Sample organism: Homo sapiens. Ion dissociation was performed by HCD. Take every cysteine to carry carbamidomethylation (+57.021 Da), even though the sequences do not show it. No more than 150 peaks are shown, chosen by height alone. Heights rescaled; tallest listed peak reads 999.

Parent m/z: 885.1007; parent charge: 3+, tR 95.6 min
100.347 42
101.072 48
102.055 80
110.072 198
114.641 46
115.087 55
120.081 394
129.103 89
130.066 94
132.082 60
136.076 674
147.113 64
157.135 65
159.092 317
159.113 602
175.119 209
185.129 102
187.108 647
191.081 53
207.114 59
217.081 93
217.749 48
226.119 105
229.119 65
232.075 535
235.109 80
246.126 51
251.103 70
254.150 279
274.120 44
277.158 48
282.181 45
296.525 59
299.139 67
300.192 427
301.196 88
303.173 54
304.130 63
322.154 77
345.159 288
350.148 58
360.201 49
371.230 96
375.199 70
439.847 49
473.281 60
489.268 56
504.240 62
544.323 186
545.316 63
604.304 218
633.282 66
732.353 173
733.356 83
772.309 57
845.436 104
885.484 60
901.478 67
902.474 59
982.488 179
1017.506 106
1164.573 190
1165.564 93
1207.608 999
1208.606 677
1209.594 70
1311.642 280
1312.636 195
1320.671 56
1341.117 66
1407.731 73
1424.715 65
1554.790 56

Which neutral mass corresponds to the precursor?
The value is 2652.280 Da, the product of (m/z − 1.00728) and 3.

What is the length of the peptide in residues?
The peptide has 22 residues.

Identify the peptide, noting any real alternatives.
SVIAYYWSEFSIPQHLVEEAER
Confidence in the match: 99%
Close rivals: none

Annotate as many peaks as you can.
101.072 [imm(Q)], 102.055 [imm(E)], 110.072 [imm(H)], 120.081 [imm(F)], 136.076 [imm(Y)], 157.135 [int(IA-28)], 159.092 [imm(W)], 159.113 [a2], 175.119 [y1], 185.129 [int(IA)], 187.108 [b2], 207.114 [int(AY-28)], 217.081 [int(SE)], 226.119 [int(PQ)], 229.119 [int(VE)], 235.109 [int(AY)], 274.120 [int(WS)], 282.181 [b3-18], 300.192 [b3], 301.196 [b3 M+1], 322.154 [int(YW-28)], 350.148 [int(YW)], 371.230 [b4], 375.199 [y3], 504.240 [y4], 604.304 [y10^2], 633.282 [y5], 732.353 [y6], 733.356 [y6 M+1], 845.436 [y7], 982.488 [y8], 1207.608 [y10], 1208.606 [y10 M+1], 1407.731 [y12], 1554.790 [y13]

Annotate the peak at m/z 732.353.
It is y6 at m/z 732.353: the last 6 residues (VEEAER), charge 1+.

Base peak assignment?
The m/z 1207.608 peak is y10, meaning the last 10 residues (PQHLVEEAER), charge 1+.

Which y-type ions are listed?
y1, y3, y4, y5, y6, y7, y8, y10, y12 and y13.